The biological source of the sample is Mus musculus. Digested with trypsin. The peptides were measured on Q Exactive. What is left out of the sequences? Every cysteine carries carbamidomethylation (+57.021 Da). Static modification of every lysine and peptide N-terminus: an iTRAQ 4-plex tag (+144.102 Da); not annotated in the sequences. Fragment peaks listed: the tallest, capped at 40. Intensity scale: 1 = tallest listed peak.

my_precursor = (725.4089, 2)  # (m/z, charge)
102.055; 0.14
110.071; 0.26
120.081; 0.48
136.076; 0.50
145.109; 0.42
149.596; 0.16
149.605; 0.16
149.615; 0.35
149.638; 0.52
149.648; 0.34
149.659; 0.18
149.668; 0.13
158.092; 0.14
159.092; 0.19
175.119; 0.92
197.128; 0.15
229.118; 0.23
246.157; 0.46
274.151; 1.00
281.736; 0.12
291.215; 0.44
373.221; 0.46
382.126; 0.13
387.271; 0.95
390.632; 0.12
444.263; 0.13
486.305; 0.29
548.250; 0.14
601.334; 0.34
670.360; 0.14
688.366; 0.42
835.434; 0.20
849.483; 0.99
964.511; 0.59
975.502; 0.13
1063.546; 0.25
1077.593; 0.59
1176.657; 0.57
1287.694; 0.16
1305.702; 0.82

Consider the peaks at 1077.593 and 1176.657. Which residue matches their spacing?
The interval measures 99.064 and matches valine (V), residue mass 99.068.

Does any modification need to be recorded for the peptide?
No reportable modification.

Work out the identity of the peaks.
- 102.055: immonium E
- 120.081: immonium F
- 145.109: intact tag
- 158.092: y1-NH3
- 175.119: y1
- 229.118: internal LD
- 246.157: a1
- 274.151: b1
- 373.221: b2
- 387.271: y3
- 486.305: b3
- 601.334: b4
- 670.360: b5-H2O
- 688.366: b5
- 835.434: b6
- 849.483: y7
- 964.511: y8
- 1063.546: b8
- 1077.593: y9
- 1176.657: y10

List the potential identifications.
#1 EVLDSFLDLVR	near certain, 99%

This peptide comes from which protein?
Amino acid transporter (Slc1a5, Q5U647), residues 182 to 192.

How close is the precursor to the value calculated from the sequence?
With a calculated m/z of 725.4071, the error comes to +2.5 ppm.

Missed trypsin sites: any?
The peptide contains none.

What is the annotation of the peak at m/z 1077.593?
What appears at m/z 1077.593 is y9, namely the last 9 residues (LDSFLDLVR), charge 1+.